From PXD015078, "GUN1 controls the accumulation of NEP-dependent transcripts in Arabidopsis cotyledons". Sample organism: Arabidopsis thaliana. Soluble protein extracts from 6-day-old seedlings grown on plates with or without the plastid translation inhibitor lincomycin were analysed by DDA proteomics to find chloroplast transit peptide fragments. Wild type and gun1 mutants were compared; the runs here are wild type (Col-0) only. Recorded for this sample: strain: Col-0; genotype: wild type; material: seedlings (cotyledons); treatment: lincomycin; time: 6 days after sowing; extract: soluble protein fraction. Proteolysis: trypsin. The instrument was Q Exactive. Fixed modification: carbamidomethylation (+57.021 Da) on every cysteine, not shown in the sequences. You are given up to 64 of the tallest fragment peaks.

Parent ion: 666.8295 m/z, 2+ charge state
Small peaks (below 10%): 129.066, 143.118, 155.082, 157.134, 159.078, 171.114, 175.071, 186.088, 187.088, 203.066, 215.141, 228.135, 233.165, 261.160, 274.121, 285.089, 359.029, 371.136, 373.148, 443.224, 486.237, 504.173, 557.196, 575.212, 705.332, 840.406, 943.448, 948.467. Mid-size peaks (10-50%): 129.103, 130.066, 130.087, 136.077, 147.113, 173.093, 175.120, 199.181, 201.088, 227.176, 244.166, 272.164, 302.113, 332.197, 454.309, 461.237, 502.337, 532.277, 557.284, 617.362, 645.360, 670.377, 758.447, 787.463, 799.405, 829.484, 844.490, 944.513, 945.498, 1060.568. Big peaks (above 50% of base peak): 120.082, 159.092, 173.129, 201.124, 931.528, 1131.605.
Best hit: DSWDAIIAEGQK
Estimated confidence: near certain, 99%
Calculated mass: 1331.6357 Da
Bond coverage: 9 of 11
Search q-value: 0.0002
Stretches of unproven order: D1-S2, G10-Q11
Peaks accounted for: imm(W) = 159.092, y6 = 645.360, y9 = 944.513, y5 = 532.277, y7 = 758.447, y3 = 332.197, y1-H2O = 129.103, y8 = 829.484, y1 = 147.113, y1-NH3 = 130.087, y4 = 461.237, y10-NH3^2 = 557.284, a2 = 175.071, WDAI internal = 486.237, b5 = 575.212, b3-H2O = 371.136, b5-H2O = 557.196, y4-H2O = 443.224, b4 = 504.173, b2 = 203.066